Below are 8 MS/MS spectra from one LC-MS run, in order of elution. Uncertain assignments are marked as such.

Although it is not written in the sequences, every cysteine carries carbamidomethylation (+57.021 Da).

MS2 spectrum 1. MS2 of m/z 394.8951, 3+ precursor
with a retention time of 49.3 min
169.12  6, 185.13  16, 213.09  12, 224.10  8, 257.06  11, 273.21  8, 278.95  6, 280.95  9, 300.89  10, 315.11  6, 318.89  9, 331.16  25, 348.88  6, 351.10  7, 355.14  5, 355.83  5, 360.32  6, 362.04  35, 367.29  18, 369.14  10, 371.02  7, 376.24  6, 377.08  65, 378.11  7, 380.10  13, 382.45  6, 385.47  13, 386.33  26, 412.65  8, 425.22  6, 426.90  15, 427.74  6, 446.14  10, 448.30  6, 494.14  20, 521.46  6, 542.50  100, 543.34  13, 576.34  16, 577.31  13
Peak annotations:
169.12,a2
273.21,y5++
331.16,y3
362.04,y10+++
369.14,b7++
380.10,y7++
426.90,b8++
446.14,y4
494.14,y9++
542.50,y10++
Match: VPVKDVVDPSK, probability 0.65; another sequence or form, probability 0.35

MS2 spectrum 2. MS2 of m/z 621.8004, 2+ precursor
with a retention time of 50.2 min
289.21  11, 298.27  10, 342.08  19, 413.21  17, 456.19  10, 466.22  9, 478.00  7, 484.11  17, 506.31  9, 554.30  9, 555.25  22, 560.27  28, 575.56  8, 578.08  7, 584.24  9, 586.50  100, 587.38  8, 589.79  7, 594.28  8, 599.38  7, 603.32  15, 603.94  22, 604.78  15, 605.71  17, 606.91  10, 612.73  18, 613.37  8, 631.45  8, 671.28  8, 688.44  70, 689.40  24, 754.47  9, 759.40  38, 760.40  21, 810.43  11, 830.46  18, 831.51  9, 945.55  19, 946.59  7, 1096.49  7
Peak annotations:
289.21,y3
298.27,b3
413.21,b4
456.19,a5
466.22,b5-H2O
484.11,b5
555.25,b6
560.27,y6
584.24,a7
586.50,y13++
594.28,b7-H2O
612.73,precursor-H2O++
631.45,y7
671.28,y8-NH3
688.44,y8
689.40,y8 isotope
754.47,b9
759.40,y9
760.40,y9 isotope
830.46,y10
831.51,y10 isotope
945.55,y11
946.59,y11 isotope
1096.49,b13
Match: APEDAAGAAAEAAK, probability 0.99
Molecular formula: C51H83N15O21; Calculated monoisotopic mass: 1241.5888 Da; Matched intensity: 74%; Order taken from the database: P2-E3, A10-E11

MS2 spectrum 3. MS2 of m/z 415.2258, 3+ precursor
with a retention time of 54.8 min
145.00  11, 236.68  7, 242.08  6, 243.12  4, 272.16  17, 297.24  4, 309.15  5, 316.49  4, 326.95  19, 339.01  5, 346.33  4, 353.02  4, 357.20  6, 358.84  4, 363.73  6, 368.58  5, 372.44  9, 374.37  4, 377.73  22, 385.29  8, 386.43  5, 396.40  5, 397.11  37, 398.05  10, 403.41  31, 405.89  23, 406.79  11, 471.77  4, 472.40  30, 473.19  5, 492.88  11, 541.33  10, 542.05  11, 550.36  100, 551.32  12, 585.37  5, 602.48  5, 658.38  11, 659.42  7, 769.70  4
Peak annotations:
145.00,b2
236.68,y4++
242.08,b3-H2O
272.16,y2
377.73,b8-H2O++
472.40,y4
492.88,y9++
541.33,y10-H2O++
550.36,y10++
585.37,y5
Match: GSDSKPSLSLPR, probability 0.99
Molecular formula: C52H90N16O19; Calculated monoisotopic mass: 1242.6568 Da; Matched intensity: 44%; Order taken from the database: G1-S2, S4-S7, S9-L10, P11-R12

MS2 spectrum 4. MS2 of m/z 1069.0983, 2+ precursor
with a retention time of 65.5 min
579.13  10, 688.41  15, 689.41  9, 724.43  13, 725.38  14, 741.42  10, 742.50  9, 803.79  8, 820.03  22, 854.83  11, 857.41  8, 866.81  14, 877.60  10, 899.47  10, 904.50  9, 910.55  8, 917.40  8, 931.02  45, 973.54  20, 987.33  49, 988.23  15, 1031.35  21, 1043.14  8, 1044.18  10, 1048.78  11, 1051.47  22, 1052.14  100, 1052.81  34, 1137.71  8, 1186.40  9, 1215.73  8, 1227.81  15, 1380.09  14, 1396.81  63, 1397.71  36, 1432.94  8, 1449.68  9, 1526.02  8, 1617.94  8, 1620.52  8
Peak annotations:
688.41,y6
724.43,b6-NH3
725.38,b12++
741.42,b6
820.03,y14++
1396.81,y12
1397.71,y12 isotope
1432.94,b12-NH3
1449.68,b12
1617.94,b14-H2O
Match: QKIENKPLQEQLSVNQIK, probability 0.60; another sequence or form, probability 0.40

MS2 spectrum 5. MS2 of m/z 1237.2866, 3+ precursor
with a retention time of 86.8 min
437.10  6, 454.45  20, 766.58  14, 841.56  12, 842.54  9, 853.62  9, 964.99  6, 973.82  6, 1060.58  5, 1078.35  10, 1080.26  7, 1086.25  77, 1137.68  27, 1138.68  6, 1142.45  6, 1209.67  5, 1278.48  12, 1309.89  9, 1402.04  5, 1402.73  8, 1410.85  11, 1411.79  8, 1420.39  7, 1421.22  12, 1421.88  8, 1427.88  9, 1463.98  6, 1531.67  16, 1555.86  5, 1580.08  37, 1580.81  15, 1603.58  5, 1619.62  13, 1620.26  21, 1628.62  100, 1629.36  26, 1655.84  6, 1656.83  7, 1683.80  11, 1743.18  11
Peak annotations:
454.45,y4
766.58,y7
841.56,b8-H2O
853.62,y8
964.99,y20++
1078.35,y22++
1086.25,y33+++
1137.68,y11
1138.68,y11 isotope
1142.45,y23++
1209.67,b12-H2O
1278.48,b26-H2O++
1309.89,y13
1410.85,y14
1411.79,y14 isotope
1420.39,b29-H2O++
1427.88,b14
1531.67,y31++
1580.08,y32++
1619.62,y33-H2O++
1628.62,y33++
1655.84,y17
1656.83,y17 isotope
1683.80,y34-H2O++ or y34-NH3++
1743.18,y35++
Match: QPTQPPPLPAAEAEKPESSVSSATGDGNLSPSQPPLK, probability 0.90
Molecular formula: C160H257N43O58; Calculated monoisotopic mass: 3708.8483 Da; Matched intensity: 76%; Order taken from the database: Q1-P2, T3-Q4, P7-E14, P16-E17, S18-V20, S21-A23, G25-D26, G27-L29, P31-Q33, P34-K37

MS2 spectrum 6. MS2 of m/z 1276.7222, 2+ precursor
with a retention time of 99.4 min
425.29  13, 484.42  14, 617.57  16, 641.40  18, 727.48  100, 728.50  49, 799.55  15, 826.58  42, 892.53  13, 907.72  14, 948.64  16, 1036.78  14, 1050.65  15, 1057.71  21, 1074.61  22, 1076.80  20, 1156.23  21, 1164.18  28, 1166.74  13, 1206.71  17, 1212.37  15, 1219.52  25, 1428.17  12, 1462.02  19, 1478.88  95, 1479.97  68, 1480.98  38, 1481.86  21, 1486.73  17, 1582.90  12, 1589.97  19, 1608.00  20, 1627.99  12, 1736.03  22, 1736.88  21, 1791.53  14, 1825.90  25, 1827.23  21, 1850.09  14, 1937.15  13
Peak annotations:
484.42,y4-H2O
617.57,b5
727.48,y6
728.50,y6 isotope
799.55,b7-H2O
826.58,y7
1057.71,b9-NH3
1074.61,b9
1166.74,y10
1478.88,y13
1479.97,y13 isotope
1589.97,y14-NH3
1627.99,b14
1736.03,y15
1736.88,y15 isotope
1825.90,b16
Match: IIINYSLEQPSQLQVVPQNLKK, probability 0.90
Molecular formula: C116H194N30O34; Calculated monoisotopic mass: 2551.4374 Da; Matched intensity: 56%; Order taken from the database: I1-Y5, S6-L7, E8-Q9, P10-Q12, L13-Q14, P17-K22

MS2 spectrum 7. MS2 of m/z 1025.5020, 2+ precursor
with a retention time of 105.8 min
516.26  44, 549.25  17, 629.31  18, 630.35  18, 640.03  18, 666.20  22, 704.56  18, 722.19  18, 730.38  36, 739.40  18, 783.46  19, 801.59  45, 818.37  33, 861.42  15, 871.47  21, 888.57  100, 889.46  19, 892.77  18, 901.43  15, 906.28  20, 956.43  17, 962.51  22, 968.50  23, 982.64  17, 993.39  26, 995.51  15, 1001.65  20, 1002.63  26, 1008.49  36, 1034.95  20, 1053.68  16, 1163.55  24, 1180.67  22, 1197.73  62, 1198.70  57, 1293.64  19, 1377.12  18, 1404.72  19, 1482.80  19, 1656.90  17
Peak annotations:
516.26,y4
629.31,y5
704.56,y13-H2O++
722.19,b7-NH3
730.38,y6
739.40,b7
783.46,y7-H2O
801.59,y7
871.47,y8-NH3
888.57,y8
889.46,y8 isotope
1001.65,y9
1180.67,y11-NH3
1197.73,y11
1198.70,y11 isotope
1404.72,b14-NH3
1482.80,y14
1656.90,y16
Match: MFDSSGNNPVLSATINNLR, probability 0.99
Molecular formula: C86H140N26O30S; Calculated monoisotopic mass: 2048.9949 Da; Matched intensity: 56%; Order taken from the database: M1-D3, G6-N7, P9-V10, N16-R19

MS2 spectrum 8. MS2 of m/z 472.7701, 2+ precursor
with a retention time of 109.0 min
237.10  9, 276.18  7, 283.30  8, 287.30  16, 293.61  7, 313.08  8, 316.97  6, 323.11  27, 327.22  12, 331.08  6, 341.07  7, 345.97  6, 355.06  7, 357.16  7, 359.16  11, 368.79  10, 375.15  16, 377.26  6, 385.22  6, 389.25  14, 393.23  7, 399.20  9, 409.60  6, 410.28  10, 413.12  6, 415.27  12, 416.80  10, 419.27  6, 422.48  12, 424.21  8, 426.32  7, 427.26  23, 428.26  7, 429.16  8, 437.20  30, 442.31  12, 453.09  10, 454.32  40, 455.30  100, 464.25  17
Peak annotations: none made
Match: unassigned

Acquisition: The origin of the sample is Homo sapiens. The study identifies proteins that co-immunoprecipitate with the PI3K alpha complex in a breast carcinoma cell line. Lysates were immunoprecipitated with p110alpha plus p85alpha antibodies or control IgG, separated by SDS-PAGE, and a band above 170 kDa present only in the PI3K alpha immunoprecipitate was analysed. The sample: strain: CAL-51; material: cell lysate immunoprecipitate; health: breast carcinoma; treatment: control IgG; extract: SDS-PAGE gel band above 170 kDa. Digested with trypsin. The mass spectrometer used for acquisition was LTQ Orbitrap Elite. Low-resolution MS/MS; allow 0.5 m/z on fragment masses.